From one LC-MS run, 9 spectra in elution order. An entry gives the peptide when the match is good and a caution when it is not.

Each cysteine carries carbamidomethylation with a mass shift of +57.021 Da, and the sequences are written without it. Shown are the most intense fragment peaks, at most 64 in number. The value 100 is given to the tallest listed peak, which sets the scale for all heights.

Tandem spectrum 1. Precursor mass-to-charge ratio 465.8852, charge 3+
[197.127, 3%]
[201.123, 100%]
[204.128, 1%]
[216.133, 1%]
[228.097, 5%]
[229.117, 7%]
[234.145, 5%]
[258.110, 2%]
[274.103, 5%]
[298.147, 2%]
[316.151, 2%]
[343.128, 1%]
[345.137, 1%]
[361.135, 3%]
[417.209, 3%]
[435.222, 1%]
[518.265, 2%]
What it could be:
  SLDTDDGTRSNSK: fairly high, 85%
  another sequence or form: very low, 15%
Peaks accounted for: {"y2": 234.15, "y4": 435.22, "b2": 201.12, "b3": 316.15, "y2-H2O": 216.13, "y4-H2O": 417.21, "int(LD)": 229.12, "int(DGT)": 274.10}

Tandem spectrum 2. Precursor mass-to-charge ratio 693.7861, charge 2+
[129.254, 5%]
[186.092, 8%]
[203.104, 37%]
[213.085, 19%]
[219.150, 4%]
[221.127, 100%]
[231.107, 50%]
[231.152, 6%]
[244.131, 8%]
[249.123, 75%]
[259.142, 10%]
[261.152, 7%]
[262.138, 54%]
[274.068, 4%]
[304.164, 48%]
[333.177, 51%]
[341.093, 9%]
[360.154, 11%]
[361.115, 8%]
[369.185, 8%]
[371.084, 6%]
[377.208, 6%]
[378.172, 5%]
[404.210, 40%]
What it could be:
  GVFTECCEAADK: fairly high, 90%
Peaks accounted for: {"y2": 262.14, "y3": 333.18, "y4": 404.21, "b3": 304.16, "y2-H2O": 244.13, "int(CEA)": 361.12}

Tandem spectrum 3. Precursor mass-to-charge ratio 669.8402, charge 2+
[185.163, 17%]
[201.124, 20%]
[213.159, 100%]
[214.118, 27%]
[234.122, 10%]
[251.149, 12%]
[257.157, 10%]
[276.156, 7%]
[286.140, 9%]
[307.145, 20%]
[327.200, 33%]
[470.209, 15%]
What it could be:
  LVNASGEVVYCK: fairly high, 90%
Peaks accounted for: {"y2": 307.15, "y3": 470.21, "b2": 213.16, "b3": 327.20, "a2": 185.16, "int(VN)": 214.12, "int(GEV)": 286.14}

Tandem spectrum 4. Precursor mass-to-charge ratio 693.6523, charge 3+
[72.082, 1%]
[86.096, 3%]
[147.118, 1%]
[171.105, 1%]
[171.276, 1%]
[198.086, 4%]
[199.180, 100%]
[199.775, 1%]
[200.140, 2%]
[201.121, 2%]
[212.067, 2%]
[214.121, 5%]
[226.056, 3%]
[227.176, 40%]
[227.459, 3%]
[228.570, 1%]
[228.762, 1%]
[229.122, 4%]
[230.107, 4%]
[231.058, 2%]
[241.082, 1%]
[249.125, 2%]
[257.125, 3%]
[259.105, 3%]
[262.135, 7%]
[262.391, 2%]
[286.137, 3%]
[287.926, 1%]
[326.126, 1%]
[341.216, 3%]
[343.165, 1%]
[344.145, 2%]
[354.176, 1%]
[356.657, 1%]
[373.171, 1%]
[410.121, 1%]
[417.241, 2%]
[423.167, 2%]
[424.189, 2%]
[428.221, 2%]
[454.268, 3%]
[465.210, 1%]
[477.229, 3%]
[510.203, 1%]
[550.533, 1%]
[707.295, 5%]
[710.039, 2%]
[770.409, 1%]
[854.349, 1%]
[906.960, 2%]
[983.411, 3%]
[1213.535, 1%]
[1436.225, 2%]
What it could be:
  IINNGHSFNVEFDDSQDK: fairly high, 90%
Peaks accounted for: {"y2": 262.14, "y4": 477.23, "y6": 707.30, "y7": 854.35, "y8": 983.41, "b2": 227.18, "b3": 341.22, "y3-NH3": 373.17, "a2": 199.18, "immonium V": 72.08, "immonium L/I": 86.10}

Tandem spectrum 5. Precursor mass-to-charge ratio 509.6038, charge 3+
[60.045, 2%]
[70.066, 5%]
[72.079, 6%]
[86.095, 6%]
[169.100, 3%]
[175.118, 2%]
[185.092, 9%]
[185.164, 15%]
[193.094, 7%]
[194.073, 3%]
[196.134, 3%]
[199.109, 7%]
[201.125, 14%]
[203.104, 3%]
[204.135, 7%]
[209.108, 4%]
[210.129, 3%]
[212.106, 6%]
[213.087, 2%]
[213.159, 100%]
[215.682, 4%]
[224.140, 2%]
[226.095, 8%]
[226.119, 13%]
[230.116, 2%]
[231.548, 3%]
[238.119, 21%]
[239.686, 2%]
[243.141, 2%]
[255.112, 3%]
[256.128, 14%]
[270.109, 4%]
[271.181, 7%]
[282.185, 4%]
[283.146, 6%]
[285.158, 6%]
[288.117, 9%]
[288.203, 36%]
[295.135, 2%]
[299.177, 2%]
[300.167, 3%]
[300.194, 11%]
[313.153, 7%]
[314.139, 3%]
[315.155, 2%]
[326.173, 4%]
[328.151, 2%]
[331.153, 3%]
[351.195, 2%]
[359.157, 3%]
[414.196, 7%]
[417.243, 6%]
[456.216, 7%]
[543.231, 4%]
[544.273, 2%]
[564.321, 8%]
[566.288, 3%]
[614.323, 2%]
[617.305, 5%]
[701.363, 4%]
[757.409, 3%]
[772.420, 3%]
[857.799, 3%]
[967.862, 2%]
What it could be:
  VLSPAGTEAHFELR: high, 99%
Peaks accounted for: {"y1": 175.12, "y2": 288.20, "y3": 417.24, "y4": 564.32, "y5": 701.36, "y5^2": 351.20, "y6": 772.42, "b2": 213.16, "b3": 300.19, "y2-NH3": 271.18, "b3-H2O": 282.19, "a2": 185.16, "int(SP)": 185.09, "int(LS)": 201.13, "int(PAG)": 226.12, "int(SPA-H2O)": 238.12, "int(SPA)": 256.13, "int(GTE-H2O)": 270.11, "int(GTE)": 288.12, "int(AGTE)": 359.16, "immonium S": 60.05, "immonium P": 70.07, "immonium V": 72.08, "immonium L/I": 86.10}

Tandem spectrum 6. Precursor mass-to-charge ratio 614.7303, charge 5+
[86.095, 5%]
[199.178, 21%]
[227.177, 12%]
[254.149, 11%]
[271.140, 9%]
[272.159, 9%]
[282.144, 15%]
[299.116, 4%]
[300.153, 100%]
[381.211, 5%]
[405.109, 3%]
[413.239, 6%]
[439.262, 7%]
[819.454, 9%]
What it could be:
  EAVLEGSDPLPRAPVLVLRFSYICPDR: low, 60%
  another sequence or form: low, 40%
Peaks accounted for: {"y13^2": 819.45, "b3": 300.15, "b4": 413.24, "b3-H2O": 282.14, "a3": 272.16, "immonium L/I": 86.10}

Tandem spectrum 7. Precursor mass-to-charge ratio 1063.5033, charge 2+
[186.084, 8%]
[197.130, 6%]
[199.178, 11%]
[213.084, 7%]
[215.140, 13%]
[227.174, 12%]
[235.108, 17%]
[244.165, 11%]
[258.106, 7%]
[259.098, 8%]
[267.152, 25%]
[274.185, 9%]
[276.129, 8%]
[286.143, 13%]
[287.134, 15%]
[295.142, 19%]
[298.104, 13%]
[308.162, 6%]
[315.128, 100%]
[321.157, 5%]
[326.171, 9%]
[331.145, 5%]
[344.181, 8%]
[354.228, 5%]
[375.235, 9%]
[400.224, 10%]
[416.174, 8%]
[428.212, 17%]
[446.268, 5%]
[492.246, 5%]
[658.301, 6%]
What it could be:
  GQELTEMAQVSEAFTETVR: fairly high, 90%
Peaks accounted for: {"y2": 274.19, "y3": 375.24, "b2": 186.08, "b3": 315.13, "b4": 428.21, "b6": 658.30, "b3-NH3": 298.10, "a3": 287.13, "int(LT)": 215.14, "int(QE)": 258.11, "int(ELT-H2O)": 326.17, "int(ELT)": 344.18}

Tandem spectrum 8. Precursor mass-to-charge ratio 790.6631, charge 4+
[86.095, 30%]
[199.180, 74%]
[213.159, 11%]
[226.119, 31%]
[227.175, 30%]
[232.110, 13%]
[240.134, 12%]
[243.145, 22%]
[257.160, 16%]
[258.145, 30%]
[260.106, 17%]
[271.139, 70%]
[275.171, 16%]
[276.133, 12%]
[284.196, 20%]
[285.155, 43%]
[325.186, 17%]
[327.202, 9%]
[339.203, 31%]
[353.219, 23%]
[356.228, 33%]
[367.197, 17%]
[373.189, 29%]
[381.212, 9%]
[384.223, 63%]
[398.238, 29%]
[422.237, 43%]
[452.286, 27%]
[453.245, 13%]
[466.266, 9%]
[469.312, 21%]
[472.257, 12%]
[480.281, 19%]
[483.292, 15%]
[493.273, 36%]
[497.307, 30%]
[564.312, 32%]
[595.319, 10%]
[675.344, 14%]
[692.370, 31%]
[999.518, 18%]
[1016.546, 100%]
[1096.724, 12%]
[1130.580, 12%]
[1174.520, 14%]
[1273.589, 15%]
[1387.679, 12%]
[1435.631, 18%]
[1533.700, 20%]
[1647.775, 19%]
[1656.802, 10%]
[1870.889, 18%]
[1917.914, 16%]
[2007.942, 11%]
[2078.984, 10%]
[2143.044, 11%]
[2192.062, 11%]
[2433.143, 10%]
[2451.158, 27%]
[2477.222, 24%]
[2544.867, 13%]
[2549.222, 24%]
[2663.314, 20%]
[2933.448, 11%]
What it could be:
  LLGNVLVCVLAHHFGHDFNPQVQAAFQK: high, 99%
Peaks accounted for: {"y2": 275.17, "y3": 422.24, "y4": 493.27, "y5": 564.31, "y6": 692.37, "y9": 1016.55, "y10": 1130.58, "y16": 1870.89, "y17": 2007.94, "y18": 2078.98, "y19": 2192.06, "y21": 2451.16, "y23": 2663.31, "y26": 2933.45, "b2": 227.18, "b3": 284.20, "b4": 398.24, "b5": 497.31, "y2-H2O": 257.16, "y2-NH3": 258.15, "y6-NH3": 675.34, "y9-NH3": 999.52, "y21-H2O": 2433.14, "b4-NH3": 381.21, "b5-NH3": 480.28, "a2": 199.18, "a5": 469.31, "int(VL)": 213.16, "int(PQ)": 226.12, "int(VC-CO)": 232.11, "int(VC)": 260.11, "int(GNV)": 271.14, "int(FQ)": 276.13, "int(LGN)": 285.16, "int(PQV)": 325.19, "int(NVL)": 327.20, "int(LVC)": 373.19, "int(LGNV)": 384.22, "int(PQVQ)": 453.25, "int(VLVC)": 472.26, "int(PQVQAA)": 595.32, "immonium L/I": 86.10}

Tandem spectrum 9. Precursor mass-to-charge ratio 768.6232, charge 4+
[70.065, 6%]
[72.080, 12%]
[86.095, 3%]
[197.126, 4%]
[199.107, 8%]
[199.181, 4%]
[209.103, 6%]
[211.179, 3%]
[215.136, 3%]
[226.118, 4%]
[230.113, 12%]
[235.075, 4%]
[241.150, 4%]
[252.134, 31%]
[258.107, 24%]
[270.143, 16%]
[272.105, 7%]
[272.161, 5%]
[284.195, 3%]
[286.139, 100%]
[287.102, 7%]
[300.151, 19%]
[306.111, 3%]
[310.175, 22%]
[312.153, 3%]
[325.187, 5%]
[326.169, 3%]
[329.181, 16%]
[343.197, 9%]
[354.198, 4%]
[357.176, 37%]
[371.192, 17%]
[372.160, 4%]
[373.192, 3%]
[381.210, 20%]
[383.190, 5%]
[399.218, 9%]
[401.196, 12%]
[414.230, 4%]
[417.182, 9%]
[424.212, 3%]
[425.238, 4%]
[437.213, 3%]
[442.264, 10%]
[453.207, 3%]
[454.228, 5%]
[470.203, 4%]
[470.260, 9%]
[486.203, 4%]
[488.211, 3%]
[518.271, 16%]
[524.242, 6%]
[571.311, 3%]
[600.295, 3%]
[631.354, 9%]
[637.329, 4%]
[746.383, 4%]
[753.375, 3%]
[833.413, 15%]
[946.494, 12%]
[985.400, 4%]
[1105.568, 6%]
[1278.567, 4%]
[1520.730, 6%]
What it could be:
  VADALTQAVAHMDDLPTAM[Oxidation]SALSDLHAYK: fairly high, 85%
  another sequence or form: very low, 15%
Peaks accounted for: {"y2": 310.18, "y3": 381.21, "y4": 518.27, "y5": 631.35, "y6": 746.38, "y7": 833.41, "y8": 946.49, "y14": 1520.73, "b3": 286.14, "b4": 357.18, "b5": 470.26, "b6": 571.31, "b8-NH3": 753.38, "a4": 329.18, "a5": 442.26, "int(LT-H2O)": 197.13, "int(PT)": 199.11, "int(AH)": 209.10, "int(LT)": 215.14, "int(TQ)": 230.11, "int(M[Oxidation]S)": 235.08, "int(PTA-H2O)": 252.13, "int(ADA)": 258.11, "int(PTA)": 270.14, "int(SAL)": 272.16, "int(AM[Oxidation]S)": 306.11, "int(LTQ-H2O)": 325.19, "int(DLP)": 326.17, "int(LTQ)": 343.20, "int(ADAL)": 371.19, "int(PTAM[Oxidation])": 417.18, "int(DLHA)": 437.21, "int(SDLH)": 453.21, "immonium P": 70.07, "immonium V": 72.08, "immonium L/I": 86.10}

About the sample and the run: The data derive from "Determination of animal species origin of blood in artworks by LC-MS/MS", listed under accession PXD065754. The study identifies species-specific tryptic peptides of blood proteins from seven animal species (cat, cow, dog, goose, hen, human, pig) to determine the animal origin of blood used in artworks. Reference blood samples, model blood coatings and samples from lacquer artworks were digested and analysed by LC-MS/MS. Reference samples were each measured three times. Sample conditions: extract: tryptic peptide digest. Digest: trypsin. Note that the instrument was timsTOF HT.